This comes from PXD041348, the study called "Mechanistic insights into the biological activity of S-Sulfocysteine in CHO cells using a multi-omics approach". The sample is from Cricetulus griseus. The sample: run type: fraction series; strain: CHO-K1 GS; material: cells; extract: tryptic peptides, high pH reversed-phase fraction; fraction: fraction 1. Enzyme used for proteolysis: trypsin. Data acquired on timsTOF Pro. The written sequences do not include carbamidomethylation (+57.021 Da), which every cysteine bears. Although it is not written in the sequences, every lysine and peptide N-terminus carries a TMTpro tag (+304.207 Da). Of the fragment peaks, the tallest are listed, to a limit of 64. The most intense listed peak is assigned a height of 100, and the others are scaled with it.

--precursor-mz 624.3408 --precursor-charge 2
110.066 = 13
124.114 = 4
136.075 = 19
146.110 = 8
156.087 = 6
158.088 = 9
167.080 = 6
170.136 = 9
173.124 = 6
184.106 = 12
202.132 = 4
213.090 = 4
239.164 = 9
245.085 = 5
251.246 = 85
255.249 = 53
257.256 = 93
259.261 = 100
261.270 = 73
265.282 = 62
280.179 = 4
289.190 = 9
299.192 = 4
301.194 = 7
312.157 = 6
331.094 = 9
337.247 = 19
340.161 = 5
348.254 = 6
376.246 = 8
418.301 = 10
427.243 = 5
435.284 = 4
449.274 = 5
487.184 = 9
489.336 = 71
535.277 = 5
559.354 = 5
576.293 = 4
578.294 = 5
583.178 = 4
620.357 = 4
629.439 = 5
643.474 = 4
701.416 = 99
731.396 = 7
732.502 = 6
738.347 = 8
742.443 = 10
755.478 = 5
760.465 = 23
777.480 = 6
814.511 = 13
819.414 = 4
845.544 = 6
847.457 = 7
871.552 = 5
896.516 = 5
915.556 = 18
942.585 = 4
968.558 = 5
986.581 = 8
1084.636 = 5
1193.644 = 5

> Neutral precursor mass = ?
1246.667 Da, found by subtracting 1.00728 from the m/z and multiplying the difference by 2.

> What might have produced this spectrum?
IAPDLTAQD
Certainty: 95%
Could also be: none

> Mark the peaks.
418.301 is b_1, 489.336 is b_2, 701.416 is b_4, 814.511 is b_5, 915.556 is b_6, 986.581 is b_7, 968.558 is b_7-H2O

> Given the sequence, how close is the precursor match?
Expected m/z 624.3438; deviation -4.7 ppm.

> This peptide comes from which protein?
Dihydroorotate dehydrogenase (quinone), mitochondrial (Dhodh, G3HAH3), residues 255 to 263.

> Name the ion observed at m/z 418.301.
m/z 418.301 = b_1; the first residue (I), charge 1+.